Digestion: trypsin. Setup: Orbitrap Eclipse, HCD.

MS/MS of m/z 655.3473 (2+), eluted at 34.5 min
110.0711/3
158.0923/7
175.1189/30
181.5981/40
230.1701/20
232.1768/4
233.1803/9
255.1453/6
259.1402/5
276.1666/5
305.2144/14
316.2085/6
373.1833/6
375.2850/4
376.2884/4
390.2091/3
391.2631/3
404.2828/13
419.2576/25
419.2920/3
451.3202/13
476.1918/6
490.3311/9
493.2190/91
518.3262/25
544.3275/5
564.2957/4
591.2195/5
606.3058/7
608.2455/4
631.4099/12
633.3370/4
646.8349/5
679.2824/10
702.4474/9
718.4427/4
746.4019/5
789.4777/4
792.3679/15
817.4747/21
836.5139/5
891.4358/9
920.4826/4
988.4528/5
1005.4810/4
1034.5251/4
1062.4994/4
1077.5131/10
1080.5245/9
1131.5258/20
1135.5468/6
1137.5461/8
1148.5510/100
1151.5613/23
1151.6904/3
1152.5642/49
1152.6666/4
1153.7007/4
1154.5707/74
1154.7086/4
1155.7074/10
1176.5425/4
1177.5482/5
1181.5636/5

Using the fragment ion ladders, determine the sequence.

The precursor sits at m/z 655.3473 with charge 2+, so the neutral mass is 1308.680 Da.

y ions: C-terminus first, starting mass water plus a proton (19.018):
y1 175.1189: +156.1011 = R
y2 276.1666: +101.0477 = T
y3 390.2091: +114.0425 = N
y4 493.2190: +103.0099 = C
y5 608.2455: +115.0265 = D
y6 679.2824: +71.0369 = A
y7 792.3679: +113.0855 = L/I
y8 891.4358: +99.0679 = V
Remaining mass between the last y ion and MH+: 418.25 = N with the terminal +304.21

Reading the b ions from the N-terminus, with a proton (1.007) as the start:
b1 419.2576: +418.2503 = N with the terminal +304.21
b2 518.3262: +99.0686 = V
b3 631.4099: +113.0837 = L/I
b4 702.4474: +71.0375 = A
b5 817.4747: +115.0273 = D
b6 920.4826: +103.0079 = C
b7 1034.5251: +114.0425 = N
Step from the last b ion to MH+ less water: 257.15 = a gap that fits R + T (order open)

The spectrum matches (+304.21)-NVLADCNTR, whose calculated mass is 1308.678 Da. These steps cannot tell L from I.

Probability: 0.99
Fragment ions: y1-NH3 (158.0923), y1 (175.1189), y2-NH3 (259.1402), y2 (276.1666), intact tag (305.2144), y3-NH3 (373.1833), y3 (390.2091), a1 (391.2631), b1 (419.2576), y4-NH3 (476.1918), a2 (490.3311), y4 (493.2190), b2 (518.3262), y5-NH3 (591.2195), y5 (608.2455), b3 (631.4099), precursor-NH3++ (646.8349), y6 (679.2824), b4 (702.4474), a5 (789.4777), y7 (792.3679), b5 (817.4747), y8 (891.4358), b6 (920.4826), b7 (1034.5251)